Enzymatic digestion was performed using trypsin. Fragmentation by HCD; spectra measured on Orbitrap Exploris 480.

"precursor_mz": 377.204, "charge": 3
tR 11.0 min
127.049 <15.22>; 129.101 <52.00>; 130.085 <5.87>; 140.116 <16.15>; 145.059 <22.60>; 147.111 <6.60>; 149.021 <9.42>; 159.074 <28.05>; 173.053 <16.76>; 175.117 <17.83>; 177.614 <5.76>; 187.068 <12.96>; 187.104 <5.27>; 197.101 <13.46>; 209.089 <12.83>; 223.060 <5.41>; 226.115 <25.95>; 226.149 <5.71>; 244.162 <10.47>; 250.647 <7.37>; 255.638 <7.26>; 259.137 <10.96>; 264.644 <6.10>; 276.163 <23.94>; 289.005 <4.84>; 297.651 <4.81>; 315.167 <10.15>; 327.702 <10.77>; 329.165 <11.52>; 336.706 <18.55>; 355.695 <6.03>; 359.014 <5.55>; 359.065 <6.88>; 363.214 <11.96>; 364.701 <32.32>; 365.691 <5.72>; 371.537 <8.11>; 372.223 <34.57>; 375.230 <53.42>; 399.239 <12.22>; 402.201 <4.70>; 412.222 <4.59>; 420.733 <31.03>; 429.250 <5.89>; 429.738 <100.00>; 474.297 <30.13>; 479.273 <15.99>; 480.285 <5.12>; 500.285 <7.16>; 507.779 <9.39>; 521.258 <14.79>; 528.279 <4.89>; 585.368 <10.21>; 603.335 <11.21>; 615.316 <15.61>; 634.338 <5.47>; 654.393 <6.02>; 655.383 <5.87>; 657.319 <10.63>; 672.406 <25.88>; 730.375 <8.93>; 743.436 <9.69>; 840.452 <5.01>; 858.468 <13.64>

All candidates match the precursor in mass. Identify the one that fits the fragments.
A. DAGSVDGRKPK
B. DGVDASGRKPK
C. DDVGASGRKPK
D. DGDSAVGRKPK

Answer: B
Ion types: b and y; matched: 4 for A, 10 for B, 6 for C and 5 for D.

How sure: almost certain, 99%
Fragment matches:
y1-H2O: 129.101
y1-NH3: 130.085
a2: 145.059
y1: 147.111
b2: 173.053
y2: 244.162
y6-H2O++: 327.702
y6++: 336.706
y7++: 372.223
y8-H2O++: 420.733
internal SGRK: 429.250
y8++: 429.738
y9++: 479.273
y10++: 507.779
y6-H2O: 654.393
y6-NH3: 655.383
y6: 672.406
y7: 743.436
y8-H2O: 840.452
y8: 858.468